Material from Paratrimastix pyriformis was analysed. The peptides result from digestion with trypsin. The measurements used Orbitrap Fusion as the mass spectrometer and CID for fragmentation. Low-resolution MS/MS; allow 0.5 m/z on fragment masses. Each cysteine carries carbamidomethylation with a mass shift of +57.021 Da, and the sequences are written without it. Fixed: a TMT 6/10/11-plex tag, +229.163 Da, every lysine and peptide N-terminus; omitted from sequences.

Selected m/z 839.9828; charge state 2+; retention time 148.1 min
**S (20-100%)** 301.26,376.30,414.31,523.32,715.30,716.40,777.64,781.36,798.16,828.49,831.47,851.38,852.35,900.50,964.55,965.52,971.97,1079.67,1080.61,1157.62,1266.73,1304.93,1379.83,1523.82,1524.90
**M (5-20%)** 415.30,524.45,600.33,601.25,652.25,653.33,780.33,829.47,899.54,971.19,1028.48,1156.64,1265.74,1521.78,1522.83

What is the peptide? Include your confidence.
ALWDIAQEFK (prob. 0.99)

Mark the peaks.
301.26 b1, 376.30 y1, 414.31 b2, 523.32 y2, 524.45 y2 13C, 600.33 b3, 652.25 y3, 715.30 b4, 780.33 y4, 828.49 b5, 829.47 b5 13C, 831.47 p-H2O 2+, 851.38 y5, 899.54 b6, 964.55 y6, 1079.67 y7, 1156.64 b8, 1265.74 y8

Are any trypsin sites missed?
The peptide contains none.

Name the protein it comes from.
Uncharacterized protein (PAPYR_1757, A0ABQ8UWB6), residues 326 to 335.

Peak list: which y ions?
y1, y2, y3, y4, y5, y6, y7 and y8.